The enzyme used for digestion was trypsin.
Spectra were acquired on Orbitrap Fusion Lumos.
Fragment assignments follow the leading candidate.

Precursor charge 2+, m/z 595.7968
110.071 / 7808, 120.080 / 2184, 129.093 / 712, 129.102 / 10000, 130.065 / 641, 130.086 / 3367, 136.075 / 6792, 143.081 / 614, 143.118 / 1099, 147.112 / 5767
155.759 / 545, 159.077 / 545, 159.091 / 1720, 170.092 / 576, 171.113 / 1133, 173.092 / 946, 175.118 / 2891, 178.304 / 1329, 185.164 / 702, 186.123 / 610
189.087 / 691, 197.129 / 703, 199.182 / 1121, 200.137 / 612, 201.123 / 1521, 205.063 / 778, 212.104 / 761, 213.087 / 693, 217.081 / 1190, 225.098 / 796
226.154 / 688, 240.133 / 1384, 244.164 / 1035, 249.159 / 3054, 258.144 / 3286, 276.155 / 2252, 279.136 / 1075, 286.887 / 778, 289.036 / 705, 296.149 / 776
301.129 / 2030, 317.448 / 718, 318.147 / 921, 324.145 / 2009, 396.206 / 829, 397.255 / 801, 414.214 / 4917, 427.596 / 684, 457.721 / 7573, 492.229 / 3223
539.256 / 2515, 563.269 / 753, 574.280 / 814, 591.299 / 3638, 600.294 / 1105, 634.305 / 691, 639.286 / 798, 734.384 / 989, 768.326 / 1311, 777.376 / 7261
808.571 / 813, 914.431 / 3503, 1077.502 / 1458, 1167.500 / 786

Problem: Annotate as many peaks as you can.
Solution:
- y1, 147.112
- y2, 276.155
- y4, 492.229
- y5, 591.299
- y5(2+), 296.149
- y6, 777.376
- y7, 914.431
- y7(2+), 457.721
- y8, 1077.502
- y8(2+), 539.256
- b3, 414.214
- b4, 600.294
- y1-18, 129.102
- y1-17, 130.086
- y2-18, 258.144
- y5-17, 574.280
- b3-18, 396.206
- a2, 249.159
- internal SE-28, 189.087
- internal SE, 217.081
- internal YH, 301.129
- internal HW, 324.145
- immonium H, 110.071
- immonium Y, 136.075
- immonium W, 159.091

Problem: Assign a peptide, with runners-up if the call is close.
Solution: IYHWVSEEK (prob. 99%)

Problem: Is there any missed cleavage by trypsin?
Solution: None.

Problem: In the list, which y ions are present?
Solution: y1, y2, y4, y5, y6, y7 and y8.